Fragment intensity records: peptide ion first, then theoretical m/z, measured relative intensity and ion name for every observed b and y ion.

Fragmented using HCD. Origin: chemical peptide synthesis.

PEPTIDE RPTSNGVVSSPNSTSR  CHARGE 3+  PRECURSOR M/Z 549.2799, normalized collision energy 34
175.119 18 y1+
262.151 5 y2+
307.156 3 b6++
331.167 44 y6++
363.199 4 y3+
374.683 5 y7++
450.231 20 y4+
564.274 21 y5+
613.305 12 b6+
661.326 100 y6+
712.374 9 b7+
748.358 31 y7+
835.390 80 y8+
934.459 14 y9+

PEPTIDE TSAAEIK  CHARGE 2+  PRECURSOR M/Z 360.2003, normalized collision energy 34
147.113 100 y1+
189.087 17 b2+
260.197 36 y2+
389.239 10 y3+
460.277 21 y4+

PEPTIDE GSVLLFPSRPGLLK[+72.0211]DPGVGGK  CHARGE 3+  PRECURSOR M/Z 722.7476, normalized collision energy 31
131.081 2 y3++
145.061 2 b2+
147.113 23 y1+
204.134 9 y2+
244.129 36 b3+
261.156 27 y3+
315.166 2 y7++
357.213 32 b4+
360.224 3 y4+
417.246 3 y5+
470.297 8 b5+
514.298 100 y6+
527.806 2 b10++
556.317 2 b11++
617.366 3 b6+
629.325 15 y7+
683.396 3 y13++
726.912 1 y14++
775.438 52 y15++
829.441 2 y8+
848.973 47 y16++
875.499 1 b16++
905.515 25 y17++
953.543 1 b18++
962.057 2 y18++
1055.609 1 y10+

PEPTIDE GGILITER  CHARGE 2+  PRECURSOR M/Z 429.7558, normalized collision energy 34
115.050 2 b2+
175.119 34 y1+
228.134 39 b3+
304.162 6 y2+
341.218 7 b4+
405.209 57 y3+
454.302 1 b5+
518.293 100 y4+
631.377 99 y5+
744.461 3 y6+

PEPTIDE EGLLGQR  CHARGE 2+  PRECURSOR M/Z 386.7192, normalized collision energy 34
175.119 66 y1+
187.071 15 b2+
303.178 8 y2+
360.199 100 y3+
473.283 81 y4+
586.367 18 y5+

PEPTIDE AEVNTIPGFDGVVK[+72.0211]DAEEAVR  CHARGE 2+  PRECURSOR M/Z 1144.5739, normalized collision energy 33
175.119 18 y1+
201.087 11 b2+
515.246 9 b5+
674.347 15 y6+
989.490 7 y8+
1007.984 7 b19++
1088.558 12 y9+
1244.648 24 y11+
1660.818 100 y15+